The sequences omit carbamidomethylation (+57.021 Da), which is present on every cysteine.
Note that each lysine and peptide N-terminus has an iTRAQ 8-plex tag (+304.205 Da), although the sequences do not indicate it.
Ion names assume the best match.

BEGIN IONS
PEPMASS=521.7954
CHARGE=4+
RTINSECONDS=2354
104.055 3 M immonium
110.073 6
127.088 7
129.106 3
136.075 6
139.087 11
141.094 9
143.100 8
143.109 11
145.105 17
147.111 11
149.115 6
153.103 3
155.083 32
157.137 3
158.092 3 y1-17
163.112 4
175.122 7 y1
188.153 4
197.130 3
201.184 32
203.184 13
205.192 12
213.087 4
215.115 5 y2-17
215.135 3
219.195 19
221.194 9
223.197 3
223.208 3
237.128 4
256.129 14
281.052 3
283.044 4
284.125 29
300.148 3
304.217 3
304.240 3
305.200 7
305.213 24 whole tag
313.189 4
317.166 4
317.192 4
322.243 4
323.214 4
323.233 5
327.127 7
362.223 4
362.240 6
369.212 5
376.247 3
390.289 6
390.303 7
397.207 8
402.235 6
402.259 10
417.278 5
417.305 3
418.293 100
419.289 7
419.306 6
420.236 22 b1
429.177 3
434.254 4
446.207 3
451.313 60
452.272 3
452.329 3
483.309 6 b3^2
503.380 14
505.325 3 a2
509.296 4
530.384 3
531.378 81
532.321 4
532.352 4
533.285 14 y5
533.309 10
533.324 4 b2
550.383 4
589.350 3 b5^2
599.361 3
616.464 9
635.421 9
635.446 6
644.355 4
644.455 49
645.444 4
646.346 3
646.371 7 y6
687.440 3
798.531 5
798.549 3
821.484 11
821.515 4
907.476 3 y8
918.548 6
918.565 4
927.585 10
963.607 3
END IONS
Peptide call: DIKPDNFLMGIGR
Confidence: 0.90
Could also be: -
Modified residues: only the fixed ones
Chemical formula: C79[13C]14H154N24[15N]2O25S
Precursor error: -8.8 ppm
Protein match: non-specific serine/threonine protein kinase (CSNK1A1, A0ABI7Z8I3)
Order not shown by the fragments: P4-D5, N6-F7, M9-G12

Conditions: Sample: Felis catus. The protein sample was treated with trypsin for digestion. The measurements were made on TripleTOF 5600.